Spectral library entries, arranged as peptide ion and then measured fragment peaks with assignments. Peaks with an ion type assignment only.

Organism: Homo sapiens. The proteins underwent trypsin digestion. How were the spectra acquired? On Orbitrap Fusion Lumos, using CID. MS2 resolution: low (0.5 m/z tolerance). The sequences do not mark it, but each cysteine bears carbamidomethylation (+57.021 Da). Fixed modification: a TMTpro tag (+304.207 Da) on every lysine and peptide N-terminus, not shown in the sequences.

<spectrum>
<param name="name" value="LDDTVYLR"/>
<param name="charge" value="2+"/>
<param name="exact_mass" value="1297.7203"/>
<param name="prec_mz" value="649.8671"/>
<Mz>418.35 451.23 452.26 533.38 550.36 634.30 640.95 749.33 766.50 848.44 881.29 1011.54 1012.39 1124.58 1125.44</Mz>
<int>335 257 48 999 106 107 755 193 999 466 295 365 43 434 58</int>
<assignment>"b1" "y3" "y3 isotope" "b2" "y4" "y5-NH3" "p-H2O++" "b4" "y6" "b5" "y7" "b6" "b6 isotope" "b7" "b7 isotope"</assignment>
</spectrum>
Assignment confidence: 95%

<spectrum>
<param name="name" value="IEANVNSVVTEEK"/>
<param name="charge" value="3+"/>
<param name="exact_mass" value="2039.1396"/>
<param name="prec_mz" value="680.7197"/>
<Mz>418.32 451.37 452.27 455.50 516.82 547.23 557.43 562.39 566.41 580.33 581.23 616.03 666.44 674.85 709.45 721.96 730.89 786.47 795.55 810.41 811.34 909.45 910.45 1032.52 1131.69 1230.81</Mz>
<int>40 568 101 89 89 85 419 33 374 697 140 974 353 171 159 999 131 90 439 313 59 126 33 33 154 115</int>
<assignment>"b1" "y1" "y1 isotope" "y5++" "b7++" "b2" "b8-H2O++" "y2-H2O" "b8++" "y2" "y2 isotope" "b9++" "b10++" "p-H2O+++" "y3" "b11-H2O++" "b11++" "b12-H2O++" "b12++" "y4" "y4 isotope" "y5" "y5 isotope" "b7" "b8" "b9"</assignment>
</spectrum>
Assignment confidence: 99%